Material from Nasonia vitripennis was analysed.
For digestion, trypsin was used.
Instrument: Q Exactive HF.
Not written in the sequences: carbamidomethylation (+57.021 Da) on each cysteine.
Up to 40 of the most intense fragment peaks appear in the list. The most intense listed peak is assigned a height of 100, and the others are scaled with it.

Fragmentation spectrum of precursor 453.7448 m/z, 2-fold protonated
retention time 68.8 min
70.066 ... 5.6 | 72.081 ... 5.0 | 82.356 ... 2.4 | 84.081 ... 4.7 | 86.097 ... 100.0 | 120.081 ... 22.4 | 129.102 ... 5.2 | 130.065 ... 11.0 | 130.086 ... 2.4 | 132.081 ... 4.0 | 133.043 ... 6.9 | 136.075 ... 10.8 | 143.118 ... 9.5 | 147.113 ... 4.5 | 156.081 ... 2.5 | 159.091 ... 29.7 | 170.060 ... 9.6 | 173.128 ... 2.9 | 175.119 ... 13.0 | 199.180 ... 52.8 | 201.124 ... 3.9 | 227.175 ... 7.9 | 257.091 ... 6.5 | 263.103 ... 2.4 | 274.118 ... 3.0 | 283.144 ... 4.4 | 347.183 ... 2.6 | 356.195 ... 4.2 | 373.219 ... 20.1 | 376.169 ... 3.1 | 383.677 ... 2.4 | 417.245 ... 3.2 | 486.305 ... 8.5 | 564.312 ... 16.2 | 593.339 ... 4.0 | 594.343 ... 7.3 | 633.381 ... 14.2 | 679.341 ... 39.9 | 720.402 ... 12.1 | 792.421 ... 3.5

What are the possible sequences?
* WSFLPTR: 0.99

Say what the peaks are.
70.066 = immonium P, 86.097 = immonium L/I, 120.081 = immonium F, 159.091 = immonium W, 175.119 = y1, 274.118 = b2, 356.195 = y3-NH3, 373.219 = y3, 486.305 = y4, 720.402 = y6
Another precursor seems to contribute: LIDFLER (2+, m/z 453.26): 227.175 = b2, 417.245 = y3, 564.312 = y4, 679.341 = y5, 792.421 = y6